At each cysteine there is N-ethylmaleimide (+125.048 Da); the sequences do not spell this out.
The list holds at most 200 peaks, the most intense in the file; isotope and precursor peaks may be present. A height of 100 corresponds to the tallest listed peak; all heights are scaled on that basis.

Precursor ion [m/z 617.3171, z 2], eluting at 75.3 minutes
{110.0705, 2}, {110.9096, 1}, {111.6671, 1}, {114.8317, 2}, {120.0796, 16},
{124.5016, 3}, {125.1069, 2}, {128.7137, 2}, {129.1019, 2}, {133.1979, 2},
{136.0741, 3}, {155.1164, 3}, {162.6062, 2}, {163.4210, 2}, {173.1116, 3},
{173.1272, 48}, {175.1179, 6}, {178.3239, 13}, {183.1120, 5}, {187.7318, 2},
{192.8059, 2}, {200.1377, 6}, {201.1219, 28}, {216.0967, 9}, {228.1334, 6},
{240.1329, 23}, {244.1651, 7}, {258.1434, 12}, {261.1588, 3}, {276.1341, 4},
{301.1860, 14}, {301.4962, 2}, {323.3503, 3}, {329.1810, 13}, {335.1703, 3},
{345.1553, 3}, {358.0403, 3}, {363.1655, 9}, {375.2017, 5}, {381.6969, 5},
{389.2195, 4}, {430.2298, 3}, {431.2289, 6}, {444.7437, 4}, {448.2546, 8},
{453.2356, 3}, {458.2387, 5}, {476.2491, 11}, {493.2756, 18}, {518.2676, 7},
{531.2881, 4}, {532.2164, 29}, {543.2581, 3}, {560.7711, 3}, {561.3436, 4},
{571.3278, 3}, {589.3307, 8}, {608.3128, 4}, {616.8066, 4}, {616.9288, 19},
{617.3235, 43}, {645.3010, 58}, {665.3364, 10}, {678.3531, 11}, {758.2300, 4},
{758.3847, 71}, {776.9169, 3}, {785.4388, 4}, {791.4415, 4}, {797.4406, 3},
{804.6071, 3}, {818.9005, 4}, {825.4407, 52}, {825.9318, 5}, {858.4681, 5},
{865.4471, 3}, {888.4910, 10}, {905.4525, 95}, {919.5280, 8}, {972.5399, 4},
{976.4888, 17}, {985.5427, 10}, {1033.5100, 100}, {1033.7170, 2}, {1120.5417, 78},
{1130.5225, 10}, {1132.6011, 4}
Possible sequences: {"LSGAFLLCER": "99%"}
Modified residues: only the fixed ones | Elemental formula: C55H88N14O16S | Monoisotopic mass: 1232.6223 Da | Precursor error: -2.2 ppm | Share of listed intensity explained: 65% | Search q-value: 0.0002 | Neutral mass: 1232.620 Da | Order taken from the database: C8-E9
Peaks accounted for: 120.08 (imm. F); 173.13 (a2); 175.12 (y1); 183.11 (b2-H2O); 201.12 (b2); 216.10 (int. SGA); 240.13 (b3-H2O); 258.14 (b3); 261.16 (int. FL); 276.13 (int. GAF); 301.19 (a4); 329.18 (b4); 363.17 (int. SGAF); 389.22 (int. GAFL); 448.25 (a5); 458.24 (b5-H2O); 476.25 (b5); 532.22 (y3); 560.77 (y9++); 571.33 (b6-H2O); 589.33 (b6); 608.31 (parent-H2O++); 645.30 (y4); 758.38 (y5); 905.45 (y6); 976.49 (y7); 1033.51 (y8); 1120.54 (y9)

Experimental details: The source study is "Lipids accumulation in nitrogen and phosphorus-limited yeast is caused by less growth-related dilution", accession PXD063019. Organisms in this study: Yarrowia lipolytica and Rhodotorula toruloides. Conditions of this sample: strain: IFO0880; material: cells; method: label-free data-dependent acquisition, Orbitrap Fusion Lumos. Proteolysis was carried out with trypsin. Fragmented using HCD.